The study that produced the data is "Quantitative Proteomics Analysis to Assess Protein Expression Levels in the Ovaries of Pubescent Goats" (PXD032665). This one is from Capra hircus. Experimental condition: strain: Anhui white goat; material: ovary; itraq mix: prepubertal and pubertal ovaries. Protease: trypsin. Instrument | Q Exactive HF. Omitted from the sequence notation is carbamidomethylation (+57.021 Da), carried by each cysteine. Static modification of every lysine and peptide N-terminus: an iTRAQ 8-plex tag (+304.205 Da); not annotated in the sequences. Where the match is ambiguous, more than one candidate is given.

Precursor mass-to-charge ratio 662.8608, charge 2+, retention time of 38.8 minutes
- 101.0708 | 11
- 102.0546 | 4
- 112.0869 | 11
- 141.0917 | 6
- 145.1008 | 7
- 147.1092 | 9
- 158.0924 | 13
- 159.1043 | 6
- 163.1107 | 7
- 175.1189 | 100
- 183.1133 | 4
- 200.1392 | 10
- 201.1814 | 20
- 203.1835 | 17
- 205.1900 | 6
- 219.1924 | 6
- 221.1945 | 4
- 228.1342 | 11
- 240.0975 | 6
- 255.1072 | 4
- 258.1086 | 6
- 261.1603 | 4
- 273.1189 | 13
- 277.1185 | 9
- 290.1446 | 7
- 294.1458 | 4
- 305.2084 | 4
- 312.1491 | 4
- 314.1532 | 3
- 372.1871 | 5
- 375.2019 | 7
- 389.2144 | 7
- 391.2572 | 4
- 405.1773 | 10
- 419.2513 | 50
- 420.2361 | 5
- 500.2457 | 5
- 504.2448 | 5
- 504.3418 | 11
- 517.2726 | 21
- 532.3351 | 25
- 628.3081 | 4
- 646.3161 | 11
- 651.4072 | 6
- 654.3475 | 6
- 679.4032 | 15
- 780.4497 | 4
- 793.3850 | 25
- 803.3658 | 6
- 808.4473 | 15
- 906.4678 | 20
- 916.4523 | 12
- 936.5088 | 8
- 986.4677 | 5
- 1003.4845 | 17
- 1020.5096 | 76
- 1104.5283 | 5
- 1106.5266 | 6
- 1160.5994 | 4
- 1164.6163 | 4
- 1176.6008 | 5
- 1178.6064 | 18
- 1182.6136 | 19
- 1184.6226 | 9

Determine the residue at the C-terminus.
Arginine, R.

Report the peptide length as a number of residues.
8 amino acid residues.

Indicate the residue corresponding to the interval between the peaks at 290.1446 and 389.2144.
The spacing of 99.0698 matches valine (V), whose residue mass is 99.0684.

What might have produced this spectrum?
NLFEQVDR
Posterior probability: 99%
Competing matches: none

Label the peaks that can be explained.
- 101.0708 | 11 [immonium Q]
- 102.0546 | 4 [immonium E]
- 112.0869 | 11 [immonium R-NH3]
- 141.0917 | 6 [?]
- 145.1008 | 7 [?]
- 147.1092 | 9 [?]
- 158.0924 | 13 [y1-NH3]
- 159.1043 | 6 [?]
- 163.1107 | 7 [?]
- 175.1189 | 100 [y1]
- 183.1133 | 4 [?]
- 200.1392 | 10 [internal-QV-CO]
- 201.1814 | 20 [?]
- 203.1835 | 17 [?]
- 205.1900 | 6 [?]
- 219.1924 | 6 [?]
- 221.1945 | 4 [?]
- 228.1342 | 11 [internal-QV]
- 240.0975 | 6 [internal-EQ-H2O]
- 255.1072 | 4 [?]
- 258.1086 | 6 [internal-EQ]
- 261.1603 | 4 [internal-LF]
- 273.1189 | 13 [y2-NH3]
- 277.1185 | 9 [internal-FE]
- 290.1446 | 7 [y2]
- 294.1458 | 4 [?]
- 305.2084 | 4 [?]
- 312.1491 | 4 [?]
- 314.1532 | 3 [?]
- 372.1871 | 5 [y3-NH3]
- 375.2019 | 7 [?]
- 389.2144 | 7 [y3]
- 391.2572 | 4 [a1]
- 405.1773 | 10 [internal-FEQ]
- 419.2513 | 50 [b1]
- 420.2361 | 5 [?]
- 500.2457 | 5 [y4-NH3]
- 504.2448 | 5 [internal-FEQV]
- 504.3418 | 11 [a2]
- 517.2726 | 21 [y4]
- 532.3351 | 25 [b2]
- 628.3081 | 4 [y5-H2O]
- 646.3161 | 11 [y5]
- 651.4072 | 6 [a3]
- 654.3475 | 6 [parent-NH3++]
- 679.4032 | 15 [b3]
- 780.4497 | 4 [a4]
- 793.3850 | 25 [y6]
- 803.3658 | 6 [?]
- 808.4473 | 15 [b4]
- 906.4678 | 20 [y7]
- 916.4523 | 12 [?]
- 936.5088 | 8 [b5]
- 986.4677 | 5 [?]
- 1003.4845 | 17 [?]
- 1020.5096 | 76 [?]
- 1104.5283 | 5 [?]
- 1106.5266 | 6 [?]
- 1160.5994 | 4 [?]
- 1164.6163 | 4 [?]
- 1176.6008 | 5 [?]
- 1178.6064 | 18 [?]
- 1182.6136 | 19 [?]
- 1184.6226 | 9 [?]

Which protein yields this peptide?
Dehydrogenase/reductase 1 (DHRS1, A0A452DXW0), residues 73 to 80.

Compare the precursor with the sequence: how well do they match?
m/z (calc) = 662.8618; error = -1.4 ppm.

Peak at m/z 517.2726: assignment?
That's y4 at m/z 517.2726, in other words the last 4 residues (QVDR), charge 1+.